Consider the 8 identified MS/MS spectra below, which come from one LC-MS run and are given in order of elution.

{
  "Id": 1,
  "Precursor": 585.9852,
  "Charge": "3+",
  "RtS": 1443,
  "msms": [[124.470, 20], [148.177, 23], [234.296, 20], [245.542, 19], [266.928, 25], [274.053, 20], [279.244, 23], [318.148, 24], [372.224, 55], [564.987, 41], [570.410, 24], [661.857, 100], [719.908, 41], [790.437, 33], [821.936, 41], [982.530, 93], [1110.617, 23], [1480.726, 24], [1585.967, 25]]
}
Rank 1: LGM(+15.99)VQTKPNLSQAPQK - fairly confident
Peak assignments: b3 (318.148), y3 (372.224), y12-17^2 (661.857), y13^2 (719.908), y15^2 (821.936), y9 (982.530), y10 (1110.617)

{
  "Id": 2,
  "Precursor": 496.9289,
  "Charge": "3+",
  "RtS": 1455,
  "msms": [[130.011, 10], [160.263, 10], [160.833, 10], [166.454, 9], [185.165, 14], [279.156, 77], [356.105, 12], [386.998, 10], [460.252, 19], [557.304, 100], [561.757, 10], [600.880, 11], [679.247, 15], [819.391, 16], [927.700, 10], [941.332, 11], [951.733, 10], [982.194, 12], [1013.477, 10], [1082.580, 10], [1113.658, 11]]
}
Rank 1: LVM(+15.99)KDSEIPTSPR - fairly confident
Peak assignments: a2 (185.165), y5^2 (279.156), y4 (460.252), y5 (557.304), b7 (819.391)

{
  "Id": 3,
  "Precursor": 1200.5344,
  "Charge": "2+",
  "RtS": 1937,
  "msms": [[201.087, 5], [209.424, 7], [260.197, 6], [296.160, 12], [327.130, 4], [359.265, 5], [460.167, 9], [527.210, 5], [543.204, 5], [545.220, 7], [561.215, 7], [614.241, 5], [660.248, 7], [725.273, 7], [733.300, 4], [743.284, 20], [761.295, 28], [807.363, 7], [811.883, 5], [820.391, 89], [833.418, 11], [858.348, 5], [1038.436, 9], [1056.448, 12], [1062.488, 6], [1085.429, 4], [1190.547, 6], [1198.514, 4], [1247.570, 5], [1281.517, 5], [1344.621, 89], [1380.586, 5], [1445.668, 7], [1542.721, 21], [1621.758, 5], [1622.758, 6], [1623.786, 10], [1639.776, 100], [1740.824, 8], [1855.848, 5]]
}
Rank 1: AEAGSEDTPPTPGGANDC(+57.02)GGAEVIK - confident
Peak assignments: b2 (201.087), y2 (260.197), int. TPP (296.160), y3 (359.265), b6-18 (527.210), b6 (545.220), b7 (660.248), a8 (733.300), b8-18 (743.284), b8 (761.295), y17-17^2 (811.883), y17^2 (820.391), y8 (833.418), b9 (858.348), b11-18 (1038.436), b11 (1056.448), y10 (1062.488), y12 (1190.547), y13 (1247.570), y14 (1344.621), y15 (1445.668), y16 (1542.721), y17-18 (1621.758), y17-17 (1622.758), y17 (1639.776), y18 (1740.824), y19 (1855.848)

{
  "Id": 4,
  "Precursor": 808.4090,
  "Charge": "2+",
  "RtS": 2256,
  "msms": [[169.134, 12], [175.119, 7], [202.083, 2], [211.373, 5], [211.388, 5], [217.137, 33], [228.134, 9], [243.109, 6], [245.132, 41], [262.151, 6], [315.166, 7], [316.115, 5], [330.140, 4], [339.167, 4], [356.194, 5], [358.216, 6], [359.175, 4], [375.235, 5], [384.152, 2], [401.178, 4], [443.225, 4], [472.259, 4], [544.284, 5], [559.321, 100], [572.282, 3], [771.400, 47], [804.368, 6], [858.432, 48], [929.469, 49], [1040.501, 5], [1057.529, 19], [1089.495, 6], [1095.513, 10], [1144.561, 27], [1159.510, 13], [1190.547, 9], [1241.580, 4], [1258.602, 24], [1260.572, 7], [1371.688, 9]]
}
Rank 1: LMLNSQASPDPSLSR - confident
Peak assignments: y1 (175.119), int. NS (202.083), a2 (217.137), int. LN (228.134), b2 (245.132), y2 (262.151), int. LNS (315.166), int. NSQ (330.140), b3 (358.216), int. MLN (359.175), y3 (375.235), int. NSQA (401.178), int. LNSQ (443.225), b4 (472.259), y5 (559.321), y7 (771.400), y8 (858.432), y9 (929.469), y10-17 (1040.501), y10 (1057.529), y11 (1144.561), b12 (1241.580), y12 (1258.602), y13 (1371.688)

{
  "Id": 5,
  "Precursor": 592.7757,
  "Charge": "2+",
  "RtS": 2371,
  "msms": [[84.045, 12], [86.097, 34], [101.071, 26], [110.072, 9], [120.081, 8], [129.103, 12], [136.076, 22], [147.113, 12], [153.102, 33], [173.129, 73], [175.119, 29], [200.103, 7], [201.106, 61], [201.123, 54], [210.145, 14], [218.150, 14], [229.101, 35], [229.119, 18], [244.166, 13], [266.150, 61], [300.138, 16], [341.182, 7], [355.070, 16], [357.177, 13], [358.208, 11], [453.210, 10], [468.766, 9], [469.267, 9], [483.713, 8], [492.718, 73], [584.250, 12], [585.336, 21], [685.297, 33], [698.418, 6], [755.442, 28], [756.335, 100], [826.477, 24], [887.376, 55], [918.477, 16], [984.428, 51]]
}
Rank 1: SLPMATMYDR - confident
Peak assignments: immonium L/I (86.097), immonium Y (136.076), a2 (173.129), y1 (175.119), int. PM-28 (201.106), b2 (201.123), int. PM (229.101), int. PMA (300.138), y3 (453.210), y8-18^2 (483.713), y8^2 (492.718), y4 (584.250), y5 (685.297), y6 (756.335), y7 (887.376), y8 (984.428)

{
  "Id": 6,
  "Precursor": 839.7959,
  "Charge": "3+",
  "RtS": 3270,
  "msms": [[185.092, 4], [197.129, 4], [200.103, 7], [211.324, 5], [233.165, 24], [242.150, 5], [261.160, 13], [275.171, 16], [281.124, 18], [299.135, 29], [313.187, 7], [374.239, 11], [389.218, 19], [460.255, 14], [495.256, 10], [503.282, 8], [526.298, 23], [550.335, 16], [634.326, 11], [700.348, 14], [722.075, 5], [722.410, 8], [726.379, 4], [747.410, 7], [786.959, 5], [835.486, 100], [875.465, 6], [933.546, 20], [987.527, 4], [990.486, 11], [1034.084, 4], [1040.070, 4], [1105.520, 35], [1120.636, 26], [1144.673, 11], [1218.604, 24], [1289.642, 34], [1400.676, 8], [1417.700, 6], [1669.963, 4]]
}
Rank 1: (-17.03)-QEIPSNPVPPNLKPLALAEPGPQK - fairly confident
Peak assignments: y2 (275.171), int. PSN-18 (281.124), int. PSN (299.135), int. PSNPV (495.256), y5 (526.298), int. PPNLK (550.335), y21^3 (722.075), y21^3 M+1 (722.410), y7 (726.379), y15^2 (786.959), y16^2 (835.486), y18^2 (933.546), y20^2 (1034.084), y11 (1120.636), y16 (1669.963)
Another precursor seems to contribute: FLQALDDQLMEVGAK/2 at m/z 839.43, with b2 (261.160), y4 (374.239), b3 (389.218), b4 (460.255), y5 (503.282), y6 (634.326), y7 (747.410), y8 (875.465), y9 (990.486), y10 (1105.520), y11 (1218.604), y12 (1289.642), y13 (1417.700)

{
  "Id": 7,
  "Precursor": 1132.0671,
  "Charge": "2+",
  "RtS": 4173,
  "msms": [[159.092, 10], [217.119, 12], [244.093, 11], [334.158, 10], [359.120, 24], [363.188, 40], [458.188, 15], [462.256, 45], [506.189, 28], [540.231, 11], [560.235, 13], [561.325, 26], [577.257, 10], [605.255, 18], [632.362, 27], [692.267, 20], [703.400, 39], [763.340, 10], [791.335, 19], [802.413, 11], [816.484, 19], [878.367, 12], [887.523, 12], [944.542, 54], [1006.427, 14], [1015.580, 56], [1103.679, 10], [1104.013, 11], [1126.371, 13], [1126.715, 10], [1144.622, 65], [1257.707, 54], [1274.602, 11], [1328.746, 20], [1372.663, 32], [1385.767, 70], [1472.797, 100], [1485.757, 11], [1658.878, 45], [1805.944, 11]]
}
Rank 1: VDGGEFWSGALEAGAIAAVVSEK - confident
Peak assignments: immonium W (159.092), int. GGE (244.093), int. FW (334.158), int. DGGE (359.120), y3 (363.188), b5 (458.188), y4 (462.256), y5 (561.325), b6 (605.255), y6 (632.362), y7 (703.400), a7 (763.340), b7 (791.335), y8 (816.484), b8 (878.367), y9 (887.523), y10 (944.542), b10 (1006.427), y11 (1015.580), y12 (1144.622), y13 (1257.707), y14 (1328.746), y15 (1385.767), y16 (1472.797), y17 (1658.878), y18 (1805.944)

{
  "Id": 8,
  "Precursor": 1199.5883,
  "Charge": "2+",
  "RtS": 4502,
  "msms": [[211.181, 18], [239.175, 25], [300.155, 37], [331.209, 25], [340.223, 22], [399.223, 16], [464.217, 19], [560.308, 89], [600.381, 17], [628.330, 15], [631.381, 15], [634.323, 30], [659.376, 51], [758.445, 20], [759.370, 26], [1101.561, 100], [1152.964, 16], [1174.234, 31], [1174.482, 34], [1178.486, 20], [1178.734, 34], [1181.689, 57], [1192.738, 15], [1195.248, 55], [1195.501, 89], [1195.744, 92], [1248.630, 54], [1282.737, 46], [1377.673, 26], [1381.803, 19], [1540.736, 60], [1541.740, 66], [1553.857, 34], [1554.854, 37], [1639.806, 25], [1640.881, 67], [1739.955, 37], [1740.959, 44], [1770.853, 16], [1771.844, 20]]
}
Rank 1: ADLVTQMVYEFPELQGIMGEK - confident
Peak assignments: b3 (300.155), b4 (399.223), y4 (464.217), b6 (628.330), y6 (634.323), b7 (759.370), y10 (1101.561), y11 (1248.630), y12 (1377.673), y13 (1540.736), y13 M+1 (1541.740), y14 (1639.806), y15 (1770.853), y15 M+1 (1771.844)

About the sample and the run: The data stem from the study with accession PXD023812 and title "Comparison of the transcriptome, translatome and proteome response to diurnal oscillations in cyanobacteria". The sample was taken from Synechocystis sp. PCC 6803 substr. GT-I. Conditions of this sample: strain: PCC 6803 substrain GT-I; material: cells; medium: BG-11; setting: turbidostat photobioreactor, artificial day-night light regime, 7% CO2. The peptides come from proteins digested with trypsin. Note that the data were acquired on Q Exactive HF with HCD fragmentation.